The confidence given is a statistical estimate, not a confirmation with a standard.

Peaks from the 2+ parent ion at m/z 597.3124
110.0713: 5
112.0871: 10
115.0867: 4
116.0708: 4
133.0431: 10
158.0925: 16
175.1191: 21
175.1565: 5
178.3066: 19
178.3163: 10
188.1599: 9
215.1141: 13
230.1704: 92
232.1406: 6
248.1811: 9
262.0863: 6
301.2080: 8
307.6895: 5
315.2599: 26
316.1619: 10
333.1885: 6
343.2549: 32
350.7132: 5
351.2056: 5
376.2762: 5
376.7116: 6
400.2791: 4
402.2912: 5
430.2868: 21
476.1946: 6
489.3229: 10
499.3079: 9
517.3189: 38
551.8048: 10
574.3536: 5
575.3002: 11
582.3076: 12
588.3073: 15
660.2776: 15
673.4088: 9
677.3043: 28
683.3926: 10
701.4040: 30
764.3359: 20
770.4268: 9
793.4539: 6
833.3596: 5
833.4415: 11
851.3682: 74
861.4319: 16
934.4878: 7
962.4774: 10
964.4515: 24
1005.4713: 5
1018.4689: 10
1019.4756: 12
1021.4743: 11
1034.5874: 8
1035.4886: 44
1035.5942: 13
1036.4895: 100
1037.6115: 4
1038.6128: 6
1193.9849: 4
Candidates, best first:
  (tmt)-LSSPSC(cam)TGR - 0.99
Molecular formula: C45[13C]4H85N14[15N]O17S | Mass error: +2.5 ppm | Intensity explained: 59% | Bond coverage: 7 of 8 | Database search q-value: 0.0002 | Measured neutral mass: 1192.610 Da | Residues whose order the peaks leave open: P4-S5
Matched peaks: {"175.1191": "y(1)", "232.1406": "y(2)", "333.1885": "y(3)", "677.3043": "y(6)", "764.3359": "y(7)", "851.3682": "y(8)", "343.2549": "b(1)", "430.2868": "b(2)", "517.3189": "b(3)", "701.4040": "b(5)", "861.4319": "b(6)", "962.4774": "b(7)", "158.0925": "y(1)-NH3", "215.1141": "y(2)-NH3", "316.1619": "y(3)-NH3", "476.1946": "y(4)-NH3", "660.2776": "y(6)-NH3", "833.3596": "y(8)-H2O", "499.3079": "b(3)-H2O", "683.3926": "b(5)-H2O", "315.2599": "a(1)", "402.2912": "a(2)", "489.3229": "a(3)", "673.4088": "a(5)", "833.4415": "a(6)", "934.4878": "a(7)", "588.3073": "p-H2O^2", "262.0863": "int C(cam)T", "112.0871": "imm(R-NH3)", "133.0431": "imm(C(cam))", "230.1704": "intact tag"}

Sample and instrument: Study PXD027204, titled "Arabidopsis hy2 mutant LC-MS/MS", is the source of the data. The sample analysed here came from Arabidopsis thaliana. Sample details: strain: Col-4; material: seedlings; genotype: wild type; medium: half-strength Murashige and Skoog, 1% sucrose, agar; fraction: 5. The enzyme used for digestion was trypsin. Tandem mass spectra were obtained on Orbitrap Fusion Lumos by means of HCD fragmentation.